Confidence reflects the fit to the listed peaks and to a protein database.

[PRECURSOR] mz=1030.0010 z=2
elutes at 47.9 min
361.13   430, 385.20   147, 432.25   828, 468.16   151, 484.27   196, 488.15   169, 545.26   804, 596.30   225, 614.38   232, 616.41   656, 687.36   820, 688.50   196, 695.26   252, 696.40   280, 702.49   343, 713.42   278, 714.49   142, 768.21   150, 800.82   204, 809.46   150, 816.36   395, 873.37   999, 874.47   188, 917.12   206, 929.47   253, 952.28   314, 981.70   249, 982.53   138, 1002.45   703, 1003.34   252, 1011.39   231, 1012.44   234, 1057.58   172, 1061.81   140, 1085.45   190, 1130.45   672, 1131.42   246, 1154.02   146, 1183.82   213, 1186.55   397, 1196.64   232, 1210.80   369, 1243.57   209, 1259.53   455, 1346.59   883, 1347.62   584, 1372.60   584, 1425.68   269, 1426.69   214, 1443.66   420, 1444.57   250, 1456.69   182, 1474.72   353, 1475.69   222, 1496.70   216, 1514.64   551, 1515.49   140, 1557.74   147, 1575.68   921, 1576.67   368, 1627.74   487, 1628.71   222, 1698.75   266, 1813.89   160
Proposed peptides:
1) LEAAVTQSEQQ[+0.9840]GEAALADAR: confident, 98%
Modifications: deamidation on Q11; Explained intensity: 80%
Peak assignments:
- y3, 361.13
- b4, 385.20
- y4, 432.25
- b5, 484.27
- y5, 545.26
- y6, 616.41
- y7, 687.36
- y7 M+1, 688.50
- b7-H2O, 695.26
- b7-NH3, 696.40
- b7, 713.42
- b7 M+1, 714.49
- y8, 816.36
- y9, 873.37
- y9 M+1, 874.47
- b9, 929.47
- y10, 1002.45
- y10 M+1, 1003.34
- b10, 1057.58
- y11, 1130.45
- y11 M+1, 1131.42
- b11, 1186.55
- b12, 1243.57
- y12, 1259.53
- y13, 1346.59
- y13 M+1, 1347.62
- b13, 1372.60
- b14-H2O, 1425.68
- b14-H2O M+1, 1426.69
- b14, 1443.66
- b14 M+1, 1444.57
- y14-H2O, 1456.69
- y14, 1474.72
- y14 M+1, 1475.69
- b15-H2O, 1496.70
- b15, 1514.64
- b15 M+1, 1515.49
- y15-H2O, 1557.74
- y15, 1575.68
- y15 M+1, 1576.67
- b16, 1627.74
- b16 M+1, 1628.71
- b17, 1698.75
- b18, 1813.89

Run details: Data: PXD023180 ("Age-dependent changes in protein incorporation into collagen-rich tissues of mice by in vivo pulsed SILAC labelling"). Sample species: Mus musculus. Recorded for this sample: treatment: pulsed SILAC heavy lysine diet. Digestion enzyme: trypsin. Fragmentation method: CID. Fragment m/z values are accurate only to about 0.5.